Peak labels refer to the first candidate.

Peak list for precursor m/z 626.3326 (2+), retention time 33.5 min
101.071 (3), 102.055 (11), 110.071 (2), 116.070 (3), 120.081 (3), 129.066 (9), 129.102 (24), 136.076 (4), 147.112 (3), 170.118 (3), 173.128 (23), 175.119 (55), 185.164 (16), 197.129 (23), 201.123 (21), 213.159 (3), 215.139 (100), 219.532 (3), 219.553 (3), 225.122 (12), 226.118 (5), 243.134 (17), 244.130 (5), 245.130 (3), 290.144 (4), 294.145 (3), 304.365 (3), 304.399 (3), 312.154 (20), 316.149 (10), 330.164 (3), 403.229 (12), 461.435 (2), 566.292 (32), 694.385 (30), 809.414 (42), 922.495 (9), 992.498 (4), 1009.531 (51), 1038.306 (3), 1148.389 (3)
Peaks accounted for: a1 102.055, Imm-Y 136.076, internal IS-CO 173.128, y1 175.119, internal IS 201.123, a2 215.139, b2-H2O 225.122, b2 243.134, internal DK 244.130, y2 290.144, b3-H2O 312.154, internal SLD 316.149, b3 330.164, y3 403.229, y4 566.292, y5 694.385, y6 809.414, y7 922.495, y8-NH3 992.498, y8 1009.531
Best candidate: EISLDKYLDR - secure
Chemical formula: C55H90N14O19 | Explained intensity: 79% | Bond coverage: 8 of 9 | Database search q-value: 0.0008 | Precursor neutral mass: 1250.651 Da | Order not fixed by the main ion series: E1-I2

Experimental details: This sample is of Prorocentrum donghaiense origin. Sample details: material: cells (field phytoplankton); setting: coastal sea, dinoflagellate bloom area; extract: tryptic peptides, high-pH reversed-phase fraction. The sample was digested using trypsin. Measured on Q Exactive HF (HCD).